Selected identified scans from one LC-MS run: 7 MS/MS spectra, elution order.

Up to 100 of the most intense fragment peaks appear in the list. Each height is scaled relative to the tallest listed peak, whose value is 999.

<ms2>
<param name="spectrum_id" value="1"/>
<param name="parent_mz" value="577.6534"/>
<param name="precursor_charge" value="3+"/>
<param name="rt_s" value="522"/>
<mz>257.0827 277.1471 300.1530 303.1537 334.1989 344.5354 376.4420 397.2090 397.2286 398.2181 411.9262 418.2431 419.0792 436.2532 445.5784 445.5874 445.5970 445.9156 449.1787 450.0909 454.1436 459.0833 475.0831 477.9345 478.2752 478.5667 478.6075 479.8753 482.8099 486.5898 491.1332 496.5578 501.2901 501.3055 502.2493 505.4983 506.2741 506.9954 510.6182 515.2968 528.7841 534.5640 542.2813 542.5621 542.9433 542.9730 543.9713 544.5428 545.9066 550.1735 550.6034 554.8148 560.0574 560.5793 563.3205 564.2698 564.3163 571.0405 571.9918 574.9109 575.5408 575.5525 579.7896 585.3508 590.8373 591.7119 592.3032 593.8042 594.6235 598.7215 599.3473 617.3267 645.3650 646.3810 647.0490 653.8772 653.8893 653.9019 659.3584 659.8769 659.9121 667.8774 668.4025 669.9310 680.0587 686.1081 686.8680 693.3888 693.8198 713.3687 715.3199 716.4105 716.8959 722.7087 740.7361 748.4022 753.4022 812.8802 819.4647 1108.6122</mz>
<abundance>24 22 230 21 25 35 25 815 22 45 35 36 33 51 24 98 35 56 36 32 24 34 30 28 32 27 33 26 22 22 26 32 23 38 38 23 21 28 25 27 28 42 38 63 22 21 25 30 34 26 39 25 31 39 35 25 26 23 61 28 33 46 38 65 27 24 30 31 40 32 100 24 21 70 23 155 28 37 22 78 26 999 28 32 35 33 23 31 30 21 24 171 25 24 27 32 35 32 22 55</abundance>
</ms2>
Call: ARPVSRPAPPPAHPPPS (prob. 90%)
PTMs: none
Monoisotopic mass: 1729.9376 Da
Bond coverage: 7 of 16
Measured neutral mass: 1729.938 Da
Annotated peaks:
ion	m/z
y3	300.1530
y6²⁺	303.1537
b6²⁺	334.1989
y4	397.2090
b8²⁺	418.2431
b10²⁺	515.2968
b11-H2O²⁺	554.8148
b12-NH3²⁺	590.8373
b12²⁺	599.3473
b13-NH3²⁺	659.3584
b13²⁺	667.8774
b14²⁺	716.4105
b11-H2O	1108.6122

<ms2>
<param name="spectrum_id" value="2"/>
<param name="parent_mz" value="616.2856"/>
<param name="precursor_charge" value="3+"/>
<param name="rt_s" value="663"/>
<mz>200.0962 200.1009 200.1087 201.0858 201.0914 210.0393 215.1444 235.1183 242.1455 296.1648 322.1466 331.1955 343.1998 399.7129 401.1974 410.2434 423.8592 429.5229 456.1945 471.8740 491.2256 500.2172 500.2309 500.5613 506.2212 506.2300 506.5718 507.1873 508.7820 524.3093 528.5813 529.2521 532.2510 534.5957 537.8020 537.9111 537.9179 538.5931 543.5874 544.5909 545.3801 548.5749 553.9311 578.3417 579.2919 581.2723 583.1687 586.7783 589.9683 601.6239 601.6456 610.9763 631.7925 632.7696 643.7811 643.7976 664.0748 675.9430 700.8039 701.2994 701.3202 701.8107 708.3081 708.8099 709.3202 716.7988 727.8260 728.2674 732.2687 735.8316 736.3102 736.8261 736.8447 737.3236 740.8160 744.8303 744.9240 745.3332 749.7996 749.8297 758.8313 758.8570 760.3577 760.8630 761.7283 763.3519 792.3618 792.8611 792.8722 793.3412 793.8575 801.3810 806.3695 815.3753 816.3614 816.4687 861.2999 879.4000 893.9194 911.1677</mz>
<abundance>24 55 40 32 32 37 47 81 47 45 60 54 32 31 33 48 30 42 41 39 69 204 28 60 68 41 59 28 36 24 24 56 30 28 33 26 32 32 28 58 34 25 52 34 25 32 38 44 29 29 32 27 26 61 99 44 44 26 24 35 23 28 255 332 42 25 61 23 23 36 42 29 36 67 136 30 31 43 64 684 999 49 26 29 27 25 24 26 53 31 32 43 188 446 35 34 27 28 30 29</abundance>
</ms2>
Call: PHSPPKGPEEDDETIQA (prob. 99%)
PTMs: none
Monoisotopic mass: 1845.8381 Da
Bond coverage: 8 of 16
Measured neutral mass: 1845.835 Da
Annotated peaks:
ion	m/z
y2-H2O	200.1009
y2-NH3	201.0858
b2	235.1183
b3	322.1466
y3	331.1955
b8²⁺	399.7129
b4-H2O	401.1974
b12²⁺	643.7811
b13²⁺	708.3081
b13²⁺+i	708.8099
b14-H2O²⁺	749.8297
b14²⁺	758.8313
y14²⁺	763.3519
b15-H2O²⁺	806.3695
b15²⁺	815.3753
b16²⁺	879.4000

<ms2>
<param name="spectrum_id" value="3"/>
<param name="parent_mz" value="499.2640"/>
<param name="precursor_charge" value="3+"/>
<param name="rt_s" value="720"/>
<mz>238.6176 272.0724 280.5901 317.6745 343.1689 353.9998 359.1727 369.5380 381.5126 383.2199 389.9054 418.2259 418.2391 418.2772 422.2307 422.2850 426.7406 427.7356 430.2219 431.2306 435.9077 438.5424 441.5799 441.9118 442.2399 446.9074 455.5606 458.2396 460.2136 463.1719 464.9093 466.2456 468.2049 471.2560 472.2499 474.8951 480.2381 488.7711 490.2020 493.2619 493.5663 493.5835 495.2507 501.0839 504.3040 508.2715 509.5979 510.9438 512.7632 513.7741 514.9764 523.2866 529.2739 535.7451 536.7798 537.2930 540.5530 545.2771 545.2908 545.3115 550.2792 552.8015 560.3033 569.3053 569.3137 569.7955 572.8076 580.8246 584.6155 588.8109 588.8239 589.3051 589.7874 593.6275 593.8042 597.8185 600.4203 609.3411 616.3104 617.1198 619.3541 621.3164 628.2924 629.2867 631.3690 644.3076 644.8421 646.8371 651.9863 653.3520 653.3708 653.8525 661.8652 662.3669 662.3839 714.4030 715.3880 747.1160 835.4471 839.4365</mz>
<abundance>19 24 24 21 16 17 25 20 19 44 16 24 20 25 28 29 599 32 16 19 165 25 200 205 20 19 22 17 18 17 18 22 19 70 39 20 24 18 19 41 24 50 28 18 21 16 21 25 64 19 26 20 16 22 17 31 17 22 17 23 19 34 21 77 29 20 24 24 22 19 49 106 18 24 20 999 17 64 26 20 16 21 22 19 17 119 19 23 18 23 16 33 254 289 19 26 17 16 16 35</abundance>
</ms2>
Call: (+42.01)-MKGLGDSRPRHLS (prob. 99%)
PTMs: acetylation on the N-terminus
Monoisotopic mass: 1494.7725 Da
Bond coverage: 8 of 12
Measured neutral mass: 1494.770 Da
Annotated peaks:
ion	m/z
b3	359.1727
y6²⁺	383.2199
y7-NH3²⁺	418.2259
y7²⁺	426.7406
y12³⁺	441.5799
y12³⁺+i	441.9118
b4	472.2499
precursor-H2O³⁺	493.2619
precursor-NH3³⁺	493.5835
internal PRHL	504.3040
y9²⁺	512.7632
b5	529.2739
y10-H2O²⁺	560.3033
y10²⁺	569.3137
y11-H2O²⁺	588.8109
y11-NH3²⁺	589.3051
y11²⁺	597.8185
y5	609.3411
a6	616.3104
b6	644.3076
y12-NH3²⁺	653.3520
y12-NH3²⁺+i	653.8525
y12²⁺	661.8652
y12²⁺+i	662.3669
y7-NH3	835.4471

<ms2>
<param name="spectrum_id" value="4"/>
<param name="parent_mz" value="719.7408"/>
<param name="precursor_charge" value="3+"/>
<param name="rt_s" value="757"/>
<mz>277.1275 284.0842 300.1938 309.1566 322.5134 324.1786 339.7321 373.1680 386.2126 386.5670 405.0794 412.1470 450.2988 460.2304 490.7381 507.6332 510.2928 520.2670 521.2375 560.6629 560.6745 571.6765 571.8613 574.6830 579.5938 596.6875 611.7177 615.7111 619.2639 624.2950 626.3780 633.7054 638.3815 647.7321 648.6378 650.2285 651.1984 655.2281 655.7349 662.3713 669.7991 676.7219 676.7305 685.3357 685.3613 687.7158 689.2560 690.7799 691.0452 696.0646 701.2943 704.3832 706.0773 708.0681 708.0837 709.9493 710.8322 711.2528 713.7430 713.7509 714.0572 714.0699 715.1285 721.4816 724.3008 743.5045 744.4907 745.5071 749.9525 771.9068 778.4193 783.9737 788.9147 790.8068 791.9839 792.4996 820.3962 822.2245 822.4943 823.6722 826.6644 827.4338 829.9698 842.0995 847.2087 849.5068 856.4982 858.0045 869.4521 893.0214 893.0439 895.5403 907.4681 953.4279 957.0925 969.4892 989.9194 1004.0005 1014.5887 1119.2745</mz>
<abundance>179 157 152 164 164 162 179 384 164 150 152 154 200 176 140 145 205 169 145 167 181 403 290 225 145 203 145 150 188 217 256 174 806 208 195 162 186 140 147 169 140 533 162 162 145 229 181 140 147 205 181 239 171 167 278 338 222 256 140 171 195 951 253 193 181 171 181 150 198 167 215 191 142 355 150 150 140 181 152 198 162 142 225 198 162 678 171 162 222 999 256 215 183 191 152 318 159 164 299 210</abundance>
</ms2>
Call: (+42.01)-SDKSDLKAELERKKQRLA (prob. 90%)
PTMs: acetylation on the N-terminus
Monoisotopic mass: 2156.1913 Da
Bond coverage: 7 of 17
Measured neutral mass: 2156.201 Da
Annotated peaks:
ion	m/z
b3	373.1680
y7²⁺	450.2988
y16³⁺	638.3815
y17³⁺	676.7219
precursor-H2O³⁺	713.7430
precursor-NH3³⁺	714.0572
b13²⁺	771.9068
y13²⁺	791.9839
b14-NH3²⁺	827.4338
y14²⁺	849.5068
b8-H2O	869.4521
y15²⁺	893.0214
y17²⁺	1014.5887

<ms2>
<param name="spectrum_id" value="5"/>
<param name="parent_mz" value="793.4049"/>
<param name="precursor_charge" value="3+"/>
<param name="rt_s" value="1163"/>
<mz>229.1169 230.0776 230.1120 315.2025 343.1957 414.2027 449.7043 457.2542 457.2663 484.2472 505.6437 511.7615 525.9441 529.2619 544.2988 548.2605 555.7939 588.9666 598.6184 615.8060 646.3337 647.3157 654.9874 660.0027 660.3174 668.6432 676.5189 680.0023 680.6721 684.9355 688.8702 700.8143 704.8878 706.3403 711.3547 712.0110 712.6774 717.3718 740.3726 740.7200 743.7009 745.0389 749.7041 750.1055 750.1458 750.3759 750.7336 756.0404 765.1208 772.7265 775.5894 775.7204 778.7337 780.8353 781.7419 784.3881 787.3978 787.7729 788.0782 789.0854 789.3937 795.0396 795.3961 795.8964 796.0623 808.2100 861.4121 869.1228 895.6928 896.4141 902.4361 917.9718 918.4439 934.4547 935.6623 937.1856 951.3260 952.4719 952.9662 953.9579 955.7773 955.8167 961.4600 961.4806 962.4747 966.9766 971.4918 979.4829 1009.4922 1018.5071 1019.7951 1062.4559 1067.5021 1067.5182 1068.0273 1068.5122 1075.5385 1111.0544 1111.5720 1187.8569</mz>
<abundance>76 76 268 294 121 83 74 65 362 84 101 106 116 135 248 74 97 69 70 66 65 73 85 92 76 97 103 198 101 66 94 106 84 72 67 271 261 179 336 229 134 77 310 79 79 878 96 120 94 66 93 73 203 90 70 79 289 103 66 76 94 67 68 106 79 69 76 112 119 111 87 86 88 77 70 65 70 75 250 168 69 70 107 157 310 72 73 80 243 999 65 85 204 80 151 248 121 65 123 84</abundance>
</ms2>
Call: SAALPSHSSAISQHSKGSTSPDLL (prob. 90%)
PTMs: none
Monoisotopic mass: 2377.1874 Da
Bond coverage: 7 of 23
Measured neutral mass: 2377.193 Da
Annotated peaks:
ion	m/z
b3	230.1120
a4	315.2025
b4	343.1957
y4	457.2663
b11²⁺	511.7615
y5	544.2988
b7-H2O	646.3337
precursor-H2O³⁺	787.3978
y8	789.3937
b16²⁺	795.3961
b16²⁺+i	795.8964
b19²⁺	917.9718
b20-H2O²⁺	952.4719
b20-NH3²⁺	952.9662
y19-NH3²⁺	961.4600
b20²⁺	961.4806
y20-H2O²⁺	1009.4922
y20²⁺	1018.5071
b22²⁺	1067.5182
b22²⁺+i	1068.0273

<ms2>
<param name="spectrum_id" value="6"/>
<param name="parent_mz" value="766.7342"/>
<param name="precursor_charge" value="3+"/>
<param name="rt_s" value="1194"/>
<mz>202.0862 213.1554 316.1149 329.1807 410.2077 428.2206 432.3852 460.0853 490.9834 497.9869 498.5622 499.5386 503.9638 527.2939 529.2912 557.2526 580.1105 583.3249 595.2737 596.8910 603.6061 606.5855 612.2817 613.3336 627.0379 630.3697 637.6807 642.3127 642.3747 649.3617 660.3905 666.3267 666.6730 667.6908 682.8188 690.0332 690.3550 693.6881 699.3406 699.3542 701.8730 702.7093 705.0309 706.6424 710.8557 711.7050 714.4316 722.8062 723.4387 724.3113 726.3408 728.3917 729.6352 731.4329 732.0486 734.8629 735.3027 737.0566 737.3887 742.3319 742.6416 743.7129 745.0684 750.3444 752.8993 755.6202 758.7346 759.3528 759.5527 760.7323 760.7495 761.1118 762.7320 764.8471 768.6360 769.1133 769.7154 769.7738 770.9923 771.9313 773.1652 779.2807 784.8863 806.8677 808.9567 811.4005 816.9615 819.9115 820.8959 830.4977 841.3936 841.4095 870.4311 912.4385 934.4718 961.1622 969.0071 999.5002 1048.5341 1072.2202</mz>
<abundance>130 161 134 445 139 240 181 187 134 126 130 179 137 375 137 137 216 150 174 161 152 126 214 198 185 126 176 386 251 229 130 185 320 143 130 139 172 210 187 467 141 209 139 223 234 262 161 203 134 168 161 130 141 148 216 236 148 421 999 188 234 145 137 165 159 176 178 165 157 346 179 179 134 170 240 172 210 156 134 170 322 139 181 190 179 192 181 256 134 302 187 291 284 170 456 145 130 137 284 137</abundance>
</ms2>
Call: (+42.01)-ADAEKNAVAEKNNAVATKEVLA (prob. 99%)
PTMs: acetylation on the N-terminus
Monoisotopic mass: 2297.1863 Da
Bond coverage: 12 of 21
Measured neutral mass: 2297.181 Da
Annotated peaks:
ion	m/z
internal DAE	316.1149
internal AEK	329.1807
b5	557.2526
b12²⁺	642.3127
y6-H2O	642.3747
y6	660.3905
b13²⁺	699.3406
b14-NH3²⁺	726.3408
y7	731.4329
b14²⁺	734.8629
b7	742.3319
precursor-H2O³⁺	760.7323
b16-NH3²⁺	811.4005
b16²⁺	819.9115
y8	830.4977
b8	841.4095
b17²⁺	870.4311
b9	912.4385
b18²⁺	934.4718
b20²⁺	1048.5341

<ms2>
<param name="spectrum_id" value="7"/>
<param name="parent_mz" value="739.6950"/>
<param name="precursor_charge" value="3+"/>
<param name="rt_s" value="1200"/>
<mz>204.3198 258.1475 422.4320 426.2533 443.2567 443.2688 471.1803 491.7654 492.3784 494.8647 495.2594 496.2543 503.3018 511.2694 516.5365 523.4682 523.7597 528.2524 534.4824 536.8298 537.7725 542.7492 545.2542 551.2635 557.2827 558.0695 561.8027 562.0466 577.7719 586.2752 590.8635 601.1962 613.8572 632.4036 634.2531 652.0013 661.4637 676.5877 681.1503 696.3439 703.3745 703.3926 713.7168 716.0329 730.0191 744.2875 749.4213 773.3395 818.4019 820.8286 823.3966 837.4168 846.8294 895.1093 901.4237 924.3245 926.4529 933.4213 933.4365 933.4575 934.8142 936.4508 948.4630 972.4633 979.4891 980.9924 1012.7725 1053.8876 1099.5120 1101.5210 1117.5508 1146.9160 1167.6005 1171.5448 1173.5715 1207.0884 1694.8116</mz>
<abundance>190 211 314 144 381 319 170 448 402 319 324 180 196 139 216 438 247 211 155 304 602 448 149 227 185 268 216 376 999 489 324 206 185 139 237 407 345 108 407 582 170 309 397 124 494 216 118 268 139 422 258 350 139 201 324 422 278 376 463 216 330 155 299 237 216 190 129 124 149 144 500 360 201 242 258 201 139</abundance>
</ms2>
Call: MEQRLEQGQAIDDLM(+15.99)PAQK (prob. 99%)
PTMs: oxidation on M15
Monoisotopic mass: 2216.0566 Da
Bond coverage: 8 of 18
Measured neutral mass: 2216.063 Da
Annotated peaks:
ion	m/z
y2-NH3	258.1475
y4	443.2567
y9²⁺	523.7597
b4	545.2542
b10-NH3²⁺	577.7719
b10²⁺	586.2752
y6	703.3745
y7	818.4019
y8	933.4365
b8	972.4633
y10	1117.5508
b10	1171.5448

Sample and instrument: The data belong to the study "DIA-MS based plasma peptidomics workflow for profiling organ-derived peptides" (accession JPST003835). Sample origin: Mus musculus. The peptides were analyzed without enzymatic digestion. The measurements were made on timsTOF HT.